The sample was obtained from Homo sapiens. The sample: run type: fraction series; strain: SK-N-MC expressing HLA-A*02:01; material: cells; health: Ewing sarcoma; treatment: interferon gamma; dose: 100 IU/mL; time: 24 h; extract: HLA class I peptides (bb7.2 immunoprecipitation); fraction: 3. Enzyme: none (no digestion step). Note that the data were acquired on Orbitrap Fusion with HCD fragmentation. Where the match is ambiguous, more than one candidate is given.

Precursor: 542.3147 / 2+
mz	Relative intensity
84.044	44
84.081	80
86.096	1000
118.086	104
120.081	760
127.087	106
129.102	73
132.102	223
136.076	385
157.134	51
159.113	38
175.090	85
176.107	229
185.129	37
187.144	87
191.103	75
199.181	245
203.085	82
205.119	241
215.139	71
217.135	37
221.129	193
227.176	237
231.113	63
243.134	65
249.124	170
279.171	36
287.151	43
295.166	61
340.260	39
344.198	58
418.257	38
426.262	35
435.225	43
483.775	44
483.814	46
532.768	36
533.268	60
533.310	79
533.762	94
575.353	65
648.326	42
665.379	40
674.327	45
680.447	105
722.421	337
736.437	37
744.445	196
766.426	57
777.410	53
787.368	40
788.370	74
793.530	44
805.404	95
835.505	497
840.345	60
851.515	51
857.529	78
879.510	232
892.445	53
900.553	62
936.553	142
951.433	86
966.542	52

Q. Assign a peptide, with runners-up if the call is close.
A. FTIFRTISV (0.99)

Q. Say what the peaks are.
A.
ion	m/z
y1	118.086
y2	205.119
y5	575.353
y6	722.421
y7	835.505
y7²⁺	418.257
y8	936.553
b2	249.124
b5	665.379
b6	766.426
b7	879.510
b8	966.542
b8²⁺	483.775
y5-H2O²⁺	279.171
b2-H2O	231.113
b3-H2O	344.198
a2	221.129
a7	851.515
precursor-H2O²⁺	533.310
internal TI-CO	187.144
internal TI	215.139
imm(L/I)	86.096
imm(F)	120.081

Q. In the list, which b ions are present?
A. b2, b5, b6, b7 and b8.

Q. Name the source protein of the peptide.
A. Glutamate-rich WD repeat-containing protein 1 (GRWD1, Q9BQ67), residues 438 to 446.